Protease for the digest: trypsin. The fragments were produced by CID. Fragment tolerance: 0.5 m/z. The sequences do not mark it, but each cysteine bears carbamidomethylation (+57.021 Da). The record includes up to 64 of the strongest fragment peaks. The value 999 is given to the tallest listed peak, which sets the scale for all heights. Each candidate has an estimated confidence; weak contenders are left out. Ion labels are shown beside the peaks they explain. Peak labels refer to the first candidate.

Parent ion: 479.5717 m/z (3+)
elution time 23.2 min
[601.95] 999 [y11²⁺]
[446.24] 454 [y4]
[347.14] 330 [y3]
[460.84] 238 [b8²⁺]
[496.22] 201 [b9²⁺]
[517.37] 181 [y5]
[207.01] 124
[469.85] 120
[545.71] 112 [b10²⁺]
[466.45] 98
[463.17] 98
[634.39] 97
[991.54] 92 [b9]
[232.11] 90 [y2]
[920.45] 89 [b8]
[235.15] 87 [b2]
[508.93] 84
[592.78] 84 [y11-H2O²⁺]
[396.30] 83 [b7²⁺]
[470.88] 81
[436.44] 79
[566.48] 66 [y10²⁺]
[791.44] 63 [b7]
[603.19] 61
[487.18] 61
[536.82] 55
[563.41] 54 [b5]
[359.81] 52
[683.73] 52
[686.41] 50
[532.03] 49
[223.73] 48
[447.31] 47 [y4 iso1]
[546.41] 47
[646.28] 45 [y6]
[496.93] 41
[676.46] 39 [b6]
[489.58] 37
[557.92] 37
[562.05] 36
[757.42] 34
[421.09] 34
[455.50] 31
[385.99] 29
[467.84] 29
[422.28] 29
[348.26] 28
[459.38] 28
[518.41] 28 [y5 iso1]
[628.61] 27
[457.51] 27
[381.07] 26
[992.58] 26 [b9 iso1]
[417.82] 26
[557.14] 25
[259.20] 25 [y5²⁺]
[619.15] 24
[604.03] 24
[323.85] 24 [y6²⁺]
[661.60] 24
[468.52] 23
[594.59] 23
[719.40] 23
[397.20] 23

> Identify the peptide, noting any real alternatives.
  AYAKELDEAVDGR (confidence 99%)

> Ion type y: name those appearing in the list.
y2, y3, y4, y5, y6, y10 and y11.

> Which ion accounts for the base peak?
The peak at m/z 601.95 comes from y11²⁺, that is, the last 11 residues (AKELDEAVDGR), charge 2+.

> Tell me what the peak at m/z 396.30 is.
At m/z 396.30 the ion is b7²⁺, which denotes the first 7 residues (AYAKELD), charge 2+.